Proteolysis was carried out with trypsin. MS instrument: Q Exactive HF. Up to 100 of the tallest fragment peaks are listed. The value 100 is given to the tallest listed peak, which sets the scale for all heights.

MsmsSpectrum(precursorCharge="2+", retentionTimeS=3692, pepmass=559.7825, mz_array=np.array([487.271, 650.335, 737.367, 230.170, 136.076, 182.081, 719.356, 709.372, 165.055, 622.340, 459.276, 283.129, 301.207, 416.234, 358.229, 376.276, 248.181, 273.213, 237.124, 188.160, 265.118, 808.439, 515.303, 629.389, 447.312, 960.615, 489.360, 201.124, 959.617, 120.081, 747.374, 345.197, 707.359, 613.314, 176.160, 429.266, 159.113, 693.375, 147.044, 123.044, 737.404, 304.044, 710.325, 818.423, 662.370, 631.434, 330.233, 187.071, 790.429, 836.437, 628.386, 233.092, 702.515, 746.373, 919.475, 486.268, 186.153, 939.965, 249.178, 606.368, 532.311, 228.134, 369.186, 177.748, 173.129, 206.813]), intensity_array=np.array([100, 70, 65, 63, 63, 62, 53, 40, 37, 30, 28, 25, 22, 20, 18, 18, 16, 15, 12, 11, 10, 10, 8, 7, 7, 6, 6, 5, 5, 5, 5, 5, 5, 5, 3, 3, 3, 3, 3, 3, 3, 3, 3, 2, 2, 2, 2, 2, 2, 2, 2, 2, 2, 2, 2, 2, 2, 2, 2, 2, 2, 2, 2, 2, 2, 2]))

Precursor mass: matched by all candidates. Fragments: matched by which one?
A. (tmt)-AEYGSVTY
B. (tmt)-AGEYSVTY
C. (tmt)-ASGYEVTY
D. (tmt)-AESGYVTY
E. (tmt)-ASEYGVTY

The peptide is (tmt)-AGEYSVTY (B). b and y ions that find a matching peak: 6 for A, 8 for B, 5 for C, 5 for D and 5 for E.

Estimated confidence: 99%
Explained peaks: b3 at 487.271 | b4 at 650.335 | b5 at 737.367 | cleaved tag at 230.170 | immonium Y at 136.076 | y1 at 182.081 | b5-H2O at 719.356 | a5 at 709.372 | a4 at 622.340 | a3 at 459.276 | y2 at 283.129 | b1 at 301.207 | b2 at 358.229 | a1 at 273.213 | y2-H2O at 265.118 | a6 at 808.439 | VT internal at 201.124 | b6-H2O at 818.423 | a2 at 330.233 | GE internal at 187.071 | b6 at 836.437 | b7-H2O at 919.475 | VT-CO internal at 173.129